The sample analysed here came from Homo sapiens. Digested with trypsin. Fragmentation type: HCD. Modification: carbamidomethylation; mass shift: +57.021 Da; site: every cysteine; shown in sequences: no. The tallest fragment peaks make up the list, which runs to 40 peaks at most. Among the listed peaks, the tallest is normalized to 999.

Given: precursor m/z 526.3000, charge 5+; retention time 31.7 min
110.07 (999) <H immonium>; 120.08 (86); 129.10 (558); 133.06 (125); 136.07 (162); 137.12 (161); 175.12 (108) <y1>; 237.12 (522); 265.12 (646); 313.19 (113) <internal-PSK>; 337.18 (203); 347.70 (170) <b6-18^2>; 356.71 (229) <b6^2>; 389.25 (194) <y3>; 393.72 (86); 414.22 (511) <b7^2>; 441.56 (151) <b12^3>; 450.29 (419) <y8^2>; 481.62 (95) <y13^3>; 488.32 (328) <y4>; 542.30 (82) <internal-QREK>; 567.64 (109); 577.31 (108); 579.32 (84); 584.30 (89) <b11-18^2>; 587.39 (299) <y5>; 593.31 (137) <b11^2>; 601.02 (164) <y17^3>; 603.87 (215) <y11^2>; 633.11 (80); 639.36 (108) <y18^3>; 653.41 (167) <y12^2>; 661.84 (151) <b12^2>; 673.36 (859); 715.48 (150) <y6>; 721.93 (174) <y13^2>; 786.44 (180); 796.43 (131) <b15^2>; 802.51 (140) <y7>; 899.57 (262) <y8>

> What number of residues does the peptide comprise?
24 residues long.

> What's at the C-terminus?
The residue is arginine (R).

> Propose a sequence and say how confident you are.
VQREKAN[+0.9840]GTTVHVGIHPSKVVITR (prob. 95%)

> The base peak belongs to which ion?
Ion: H immonium. m/z: 110.07. Corresponds to the immonium ion of histidine.